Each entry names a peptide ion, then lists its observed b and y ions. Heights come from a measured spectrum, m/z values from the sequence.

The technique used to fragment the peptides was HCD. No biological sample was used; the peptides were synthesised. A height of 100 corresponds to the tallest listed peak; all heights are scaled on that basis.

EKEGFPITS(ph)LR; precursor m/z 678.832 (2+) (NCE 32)
175.119/36 <y1>; 258.145/35 <b2>; 288.203/41 <y2>; 387.187/46 <b3>; 455.201/9 <y3>
556.249/7 <y4>; 591.277/30 <b5>; 766.386/100 <y6>; 801.414/8 <b7>; 913.454/13 <y7>
970.476/34 <y8>; 1099.518/13 <y9>

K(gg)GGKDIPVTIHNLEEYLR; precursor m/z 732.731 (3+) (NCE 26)
175.119/15 <y1>; 300.167/8 <b2>; 357.188/6 <b3>; 405.727/7 <b7²⁺>; 451.266/11 <y3>
485.283/7 <b4>; 505.785/37 <b9²⁺>; 537.272/100 <y8²⁺>; 562.327/24 <b10²⁺>; 580.309/13 <y4>
593.814/22 <y9²⁺>; 600.310/11 <b5>; 630.857/74 <b11²⁺>; 644.338/26 <y10²⁺>; 687.878/41 <b12²⁺>
709.352/30 <y5>; 713.394/52 <b6>; 742.399/39 <y12²⁺>; 744.420/30 <b13²⁺>; 798.941/27 <y13²⁺>
808.941/19 <b14²⁺>; 822.436/38 <y6>; 856.454/18 <y14²⁺>; 873.463/19 <b15²⁺>; 909.515/16 <b8>
936.479/93 <y7>; 949.013/13 <y16²⁺>; 954.994/14 <b16²⁺>; 977.523/19 <y17²⁺>; 1010.563/23 <b9>
1011.536/18 <b17²⁺>; 1073.537/69 <y8>; 1123.647/43 <b10>; 1186.621/12 <y9>; 1287.669/12 <y10>

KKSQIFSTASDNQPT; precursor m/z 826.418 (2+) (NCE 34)
120.066/5 <y1>; 217.118/100 <y2>; 257.197/6 <b2>; 344.229/1 <b3>; 472.288/4 <b4>
585.372/11 <b5>; 597.312/4 <b11²⁺>; 654.333/6 <b12²⁺>; 718.362/4 <b13²⁺>; 732.440/9 <b6>
819.472/4 <b7>; 920.520/4 <b8>; 991.557/6 <b9>; 1078.589/3 <b10>; 1193.616/5 <b11>
1307.659/6 <b12>; 1435.718/10 <b13>

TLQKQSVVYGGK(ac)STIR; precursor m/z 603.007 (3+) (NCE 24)
175.119/5 <y1>; 215.139/9 <b2>; 288.203/1 <y2>; 343.198/5 <b3>; 343.695/3 <b6²⁺>
352.208/5 <y6²⁺>; 380.719/16 <y7²⁺>; 389.251/5 <y3>; 393.229/16 <b7²⁺>; 442.764/14 <b8²⁺>
462.251/63 <y8²⁺>; 476.283/21 <y4>; 511.785/14 <y9²⁺>; 524.295/8 <b9²⁺>; 552.806/5 <b10²⁺>
599.351/1 <b5>; 646.388/8 <y5>; 686.383/8 <b6>; 703.410/32 <y6>; 732.912/5 <y13²⁺>
760.431/100 <y7>; 785.452/46 <b7>; 796.941/23 <y14²⁺>; 884.520/50 <b8>; 923.495/86 <y8>
1022.563/17 <y9>; 1047.583/8 <b9>; 1104.605/2 <b10>